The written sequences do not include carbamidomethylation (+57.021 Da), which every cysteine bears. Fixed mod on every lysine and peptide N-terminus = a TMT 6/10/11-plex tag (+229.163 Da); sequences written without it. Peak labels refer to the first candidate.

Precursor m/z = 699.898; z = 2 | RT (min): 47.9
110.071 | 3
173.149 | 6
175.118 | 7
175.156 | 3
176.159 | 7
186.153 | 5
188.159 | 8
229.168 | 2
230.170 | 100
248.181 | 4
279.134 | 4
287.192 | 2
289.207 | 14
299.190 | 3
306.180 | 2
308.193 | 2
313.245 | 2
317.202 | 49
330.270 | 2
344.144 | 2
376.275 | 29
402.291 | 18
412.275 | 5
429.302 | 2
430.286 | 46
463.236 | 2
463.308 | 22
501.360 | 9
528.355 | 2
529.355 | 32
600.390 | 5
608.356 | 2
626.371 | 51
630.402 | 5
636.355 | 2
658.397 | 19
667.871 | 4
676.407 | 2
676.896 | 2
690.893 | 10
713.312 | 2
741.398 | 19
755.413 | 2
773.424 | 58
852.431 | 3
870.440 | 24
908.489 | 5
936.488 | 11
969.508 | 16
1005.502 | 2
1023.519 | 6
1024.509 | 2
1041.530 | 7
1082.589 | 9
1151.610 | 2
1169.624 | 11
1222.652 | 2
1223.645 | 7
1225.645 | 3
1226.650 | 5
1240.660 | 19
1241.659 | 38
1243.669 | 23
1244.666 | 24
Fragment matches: {"tag ion": 230.170, "a1+": 289.207, "b1+": 317.202, "VED internal": 344.144, "y1+": 376.275, "a2+": 402.291, "b2-H2O+": 412.275, "b2+": 430.286, "y2+": 463.308, "a3+": 501.360, "b3+": 529.355, "y3-H2O+": 608.356, "y3+": 626.371, "a4+": 630.402, "b4+": 658.397, "precursor-H2O++": 690.893, "y4+": 741.398, "b5-H2O+": 755.413, "b5+": 773.424, "y5-H2O+": 852.431, "y5+": 870.440, "a6+": 908.489, "b6+": 936.488, "y6+": 969.508, "b7-H2O+": 1005.502, "b7+": 1023.519, "y7+": 1082.589}
Proposed sequence: SLVEDYSK
ID confidence: 0.99
Modifications: only the fixed ones
Elemental formula: C57[13C]8H105N11[15N]2O20
Explained intensity: 72%
Protein: DNA mismatch repair protein Msh6 (Msh6, P54276)
Precursor neutral mass: 1397.781 Da
Stretches of unproven order: none

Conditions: Organisms in this study: Homo sapiens and Mus musculus. Sample details: method: TMT isobaric labelling, high pH reversed-phase fractionation, nanoLC-MS/MS DDA; fraction: fraction 11. Digestion of the proteins employed trypsin. Ions fragmented via HCD.